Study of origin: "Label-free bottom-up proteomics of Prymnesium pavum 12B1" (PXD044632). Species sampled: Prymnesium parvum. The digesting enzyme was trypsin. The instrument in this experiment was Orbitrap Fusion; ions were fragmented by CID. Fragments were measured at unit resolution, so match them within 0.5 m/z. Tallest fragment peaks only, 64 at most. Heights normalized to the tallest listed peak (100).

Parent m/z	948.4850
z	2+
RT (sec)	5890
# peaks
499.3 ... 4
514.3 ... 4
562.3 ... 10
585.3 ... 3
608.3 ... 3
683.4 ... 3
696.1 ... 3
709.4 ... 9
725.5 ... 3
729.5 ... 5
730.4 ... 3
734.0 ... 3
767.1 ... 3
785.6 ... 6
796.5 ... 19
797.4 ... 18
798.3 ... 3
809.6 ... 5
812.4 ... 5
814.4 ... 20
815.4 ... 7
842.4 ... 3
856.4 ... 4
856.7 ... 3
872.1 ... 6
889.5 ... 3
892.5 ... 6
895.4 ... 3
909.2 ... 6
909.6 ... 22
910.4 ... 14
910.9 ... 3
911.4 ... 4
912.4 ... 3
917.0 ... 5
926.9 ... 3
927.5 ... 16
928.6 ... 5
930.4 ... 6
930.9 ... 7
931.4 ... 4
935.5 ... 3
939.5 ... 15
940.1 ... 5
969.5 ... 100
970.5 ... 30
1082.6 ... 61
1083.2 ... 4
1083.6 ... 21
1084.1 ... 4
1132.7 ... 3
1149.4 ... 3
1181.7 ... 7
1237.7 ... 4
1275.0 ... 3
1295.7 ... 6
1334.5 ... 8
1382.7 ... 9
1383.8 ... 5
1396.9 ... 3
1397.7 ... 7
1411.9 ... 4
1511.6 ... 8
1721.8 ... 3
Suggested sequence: LATVESNVLPYFEQSAK
Confidence in the match: confident
Chemical formula: C86H134N20O28 | Theoretical neutral mass: 1894.9676 Da | Share of listed intensity explained: 58% | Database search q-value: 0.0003 | Protein: RNA helicase (AB1Y20_015762, A0AB34K3W6) | Protein's organism: Prymnesium parvum | Stretches of unproven order: L1-E5, P10-Y11, E13-K17
Peak annotations:
y8	969.5
y9	1082.6
y8 M+1	970.5
b9-18	909.6
b8	814.4
b9	927.5
p-18^2	939.5
b9-18 M+1	910.4
y5	562.3
y6	709.4
y12	1382.7
b8 M+1	815.4
y10	1181.7
y11	1295.7
b9 M+1	928.6
y12 M+1	1383.8
b5	514.3